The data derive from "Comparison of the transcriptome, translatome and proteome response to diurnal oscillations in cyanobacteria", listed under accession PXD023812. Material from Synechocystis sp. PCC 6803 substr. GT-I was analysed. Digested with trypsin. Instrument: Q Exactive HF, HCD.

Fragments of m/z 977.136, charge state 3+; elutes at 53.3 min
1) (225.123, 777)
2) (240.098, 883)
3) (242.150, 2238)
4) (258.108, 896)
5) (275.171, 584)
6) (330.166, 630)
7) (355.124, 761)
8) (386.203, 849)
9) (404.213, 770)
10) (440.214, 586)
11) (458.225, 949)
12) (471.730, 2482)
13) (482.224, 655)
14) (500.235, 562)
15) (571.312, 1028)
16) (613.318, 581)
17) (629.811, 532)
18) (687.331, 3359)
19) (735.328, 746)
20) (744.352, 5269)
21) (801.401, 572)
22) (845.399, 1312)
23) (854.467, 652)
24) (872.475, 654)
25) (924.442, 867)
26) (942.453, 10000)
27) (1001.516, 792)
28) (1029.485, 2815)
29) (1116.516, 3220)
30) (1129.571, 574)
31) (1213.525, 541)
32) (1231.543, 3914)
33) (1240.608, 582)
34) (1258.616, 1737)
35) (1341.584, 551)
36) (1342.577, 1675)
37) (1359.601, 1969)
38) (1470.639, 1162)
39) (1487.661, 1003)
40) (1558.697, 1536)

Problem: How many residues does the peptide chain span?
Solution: Length: 27 residues.

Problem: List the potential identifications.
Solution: LQSELSTLEQELAQQDSSPTGPGEEQK (confidence 0.99)

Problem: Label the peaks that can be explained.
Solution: 225.12 -> b2-NH3, 240.10 -> internal EQ-H2O, 242.15 -> b2, 258.11 -> internal EQ, 275.17 -> y2, 330.17 -> internal SEL, 386.20 -> y3-H2O, 404.21 -> y3, 440.21 -> b4-H2O, 458.23 -> b4, 471.73 -> y9 2+, 500.24 -> internal LEQE, 571.31 -> b5, 687.33 -> y6, 735.33 -> y14-H2O 2+, 744.35 -> y7, 845.40 -> y8, 854.47 -> b8-H2O, 872.48 -> b8, 924.44 -> y9-H2O, 942.45 -> y9, 1001.52 -> b9, 1029.49 -> y10, 1116.52 -> y11, 1129.57 -> b10, 1213.53 -> y12-H2O, 1231.54 -> y12, 1240.61 -> b11-H2O, 1258.62 -> b11, 1341.58 -> y13-H2O, 1342.58 -> y13-NH3, 1359.60 -> y13, 1470.64 -> y14-NH3, 1487.66 -> y14, 1558.70 -> y15

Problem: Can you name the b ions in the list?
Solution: b2, b4, b5, b8, b9, b10 and b11.

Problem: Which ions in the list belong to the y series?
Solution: y2, y3, y6, y7, y8, y9, y10, y11, y12, y13, y14 and y15.

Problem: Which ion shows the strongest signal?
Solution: The peak at m/z 942.453 is y9: the last 9 residues (PTGPGEEQK), charge 1+.

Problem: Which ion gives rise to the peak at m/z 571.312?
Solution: The ion at m/z 571.312 is b5, corresponding to the first 5 residues (LQSEL), charge 1+.